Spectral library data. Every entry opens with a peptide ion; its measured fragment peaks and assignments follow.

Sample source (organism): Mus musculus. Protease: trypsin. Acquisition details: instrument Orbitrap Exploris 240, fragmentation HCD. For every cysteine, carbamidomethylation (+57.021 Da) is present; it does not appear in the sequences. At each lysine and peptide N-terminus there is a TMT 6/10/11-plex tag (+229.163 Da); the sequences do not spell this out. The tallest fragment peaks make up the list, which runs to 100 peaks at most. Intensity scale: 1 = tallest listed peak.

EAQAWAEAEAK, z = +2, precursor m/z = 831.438
110.070|0.180
136.074|0.023
141.100|0.032
159.089|0.060 imm. W
169.095|0.050
173.147|0.060
175.116|0.045
175.154|0.024
176.157|0.075
176.163|0.022
186.150|0.065
188.157|0.059
200.100|0.051 int. AQ
201.084|0.043 int. AE
212.099|0.024
218.147|0.023
226.115|0.028
228.100|0.035
230.125|0.021 int. AW-CO
230.166|1.000 whole tag
248.177|0.317
258.120|0.048 int. AW
271.136|0.032 int. AQA
272.119|0.041 int. AEA
289.182|0.024
313.240|0.035
331.213|0.241 a1
359.207|0.425 b1
376.270|0.333 y1
387.161|0.027 int. WAE
402.249|0.153 a2
430.243|0.365 b2
430.759|0.081
433.290|0.042
447.270|0.054
447.306|0.401 y2
473.320|0.029
504.327|0.025
528.247|0.024
529.234|0.024
530.305|0.224 a3
532.291|0.021
557.299|0.021
558.300|0.785 b3
560.290|0.071
562.331|0.039
565.828|0.023
576.347|0.217 y3
595.286|0.022
601.341|0.213 a4
629.291|0.026
629.336|0.719 b4
631.321|0.139
647.383|0.370 y4
657.362|0.028
658.272|0.021
674.363|0.027
676.373|0.025
694.349|0.036
701.356|0.033
702.357|0.141
717.388|0.028
730.379|0.053
743.750|0.030
753.414|0.025
758.416|0.054 y5-H2O
776.422|0.287 y5
780.906|0.028
786.410|0.032
787.417|0.191 a5
798.388|0.021 b5-NH3
803.406|0.047
815.411|0.366 b5
822.431|0.035 parent-H2O++
822.923|0.086 parent-NH3++
847.458|0.399 y6
860.509|0.025
871.959|0.022
875.415|0.024
886.446|0.284 b6
987.493|0.061 a7
1015.488|0.348 b7
1032.529|0.021
1033.535|0.300 y7
1069.507|0.023 b8-NH3
1086.522|0.172 b8
1104.570|0.205 y8
1187.570|0.040 a9
1215.564|0.184 b9
1232.623|0.094 y9
1286.595|0.071 b10
1303.666|0.135 y10
1304.645|0.028
1305.623|0.026
1432.703|0.049
1486.715|0.038
1489.732|0.032
1503.741|0.159
1504.735|0.181
1507.746|0.167
Reliability: 99%

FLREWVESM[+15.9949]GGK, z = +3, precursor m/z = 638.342
110.070|0.222
112.085|0.021 imm. R-NH3
115.085|0.018
120.079|0.046 imm. F
136.074|0.077
143.116|0.022
159.089|0.211 imm. W
171.074|0.020
173.147|0.021
175.116|0.041
188.157|0.026
195.084|0.023
228.104|0.025
230.166|0.358 whole tag
248.177|0.150
301.239|0.022
323.710|0.061 b3++
349.238|0.043 a1
374.235|0.067
376.270|0.140 y1
377.232|0.072 b1
388.231|0.066 b4++
433.291|0.112 y2
447.307|0.031
458.759|0.046
467.272|0.156
472.756|0.020 b5-NH3++
481.270|0.086 b5++
490.312|0.382 y3
516.805|0.306
530.310|0.023
530.802|0.095 b6++
545.314|0.025
547.332|0.200
552.323|0.239
573.348|0.139 y4-CH4SO
579.306|0.024
581.326|0.157
588.330|0.022
595.323|0.178 b7++
602.333|0.040
603.836|0.094
604.393|0.041
611.005|0.036
616.673|0.053
616.844|0.067
617.008|1.000 parent-CH4SO+++
624.841|0.242
629.387|0.086 b3-NH3
629.833|0.028 b8-H2O++
633.331|0.056
642.328|0.036
658.378|0.019
660.378|0.280 y5-CH4SO
680.354|0.048
708.343|0.030
708.867|0.018
709.349|0.034
724.376|0.025 y5
730.434|0.033
735.857|0.020
736.893|0.027
737.376|0.022
746.380|0.074
758.427|0.359 b4-NH3
771.409|0.065
775.457|0.019 b4
789.417|0.176 y6-CH4SO
810.426|0.089
815.445|0.019
831.434|0.024
837.437|0.056
845.945|0.215
846.446|0.494
870.935|0.022
879.948|0.021
888.484|0.044 y7-CH4SO
914.516|0.031
916.509|0.055
933.535|0.029 a5
944.504|0.184 b5-NH3
961.529|0.033 b5
1032.511|0.022
1032.605|0.039 a6
1043.570|0.056 b6-NH3
1060.595|0.034 b6
1074.560|0.048 y8-CH4SO
1161.642|0.030 a7
1172.613|0.024 b7-NH3
1189.635|0.064 b7
1203.600|0.029 y9-CH4SO
1248.671|0.028 a8
1276.669|0.021 b8
1462.728|0.019
1490.757|0.020
1491.763|0.024
1532.755|0.058
1534.757|0.085
1538.782|0.048
1540.776|0.049
Reliability: 99%

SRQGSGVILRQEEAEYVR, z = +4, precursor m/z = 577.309
110.070|0.322
112.085|0.317 imm. R-NH3
113.888|0.186
115.085|0.295
119.863|0.231
136.074|1.000 imm. Y
158.090|0.300 y1-NH3
168.773|0.207
175.116|0.862 y1
208.302|0.209
227.267|0.203
228.107|0.775
294.744|0.219
310.299|0.203
385.860|0.229
426.834|0.190
431.470|0.194
437.250|0.623 y3
451.249|0.259 b7++
493.794|0.318
507.791|0.658 b8++
564.334|0.323 b9++
580.982|0.399 b14+++
582.219|0.232
614.662|0.638
623.994|0.667 b15+++
627.683|0.232
637.319|0.537 y5
646.825|0.221 y10++
669.353|0.305
703.362|0.547 y11++
717.031|0.714
717.702|0.348
766.361|0.251 y6
781.908|0.410
800.354|0.266
886.440|0.219
895.397|0.360 y7
935.491|0.573 b15++
991.645|0.212
1006.428|0.234 y8-NH3
1023.467|0.312 y8
1024.452|0.284
1659.889|0.265
2070.254|0.259
Reliability: 99%